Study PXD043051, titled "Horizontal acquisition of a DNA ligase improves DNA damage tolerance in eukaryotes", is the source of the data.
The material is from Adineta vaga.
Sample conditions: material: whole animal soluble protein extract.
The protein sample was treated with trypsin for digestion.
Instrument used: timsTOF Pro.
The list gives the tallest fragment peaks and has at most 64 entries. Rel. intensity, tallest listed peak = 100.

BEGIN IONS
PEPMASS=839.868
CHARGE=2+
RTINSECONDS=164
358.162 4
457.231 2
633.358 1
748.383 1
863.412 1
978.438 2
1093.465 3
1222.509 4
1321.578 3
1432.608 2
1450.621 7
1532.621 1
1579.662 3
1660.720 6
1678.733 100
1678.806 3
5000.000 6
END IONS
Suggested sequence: VEEVEDDDDDDKKK [0.99]
Chemical formula: C67H107N17O33
Calculated monoisotopic mass: 1677.7217 Da
Share of listed intensity explained: 89%
Bond coverage: 10 of 13
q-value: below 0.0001
Order not shown by the fragments: D10-K13
Peak annotations: 358.162 [b3+]; 457.231 [b4+]; 633.358 [y5+]; 748.383 [y6+]; 863.412 [y7+]; 978.438 [y8+]; 1093.465 [y9+]; 1222.509 [y10+]; 1321.578 [y11+]; 1432.608 [y12-H2O+]; 1450.621 [y12+]; 1532.621 [b13+]; 1579.662 [y13+]; 1678.733 [precursor+]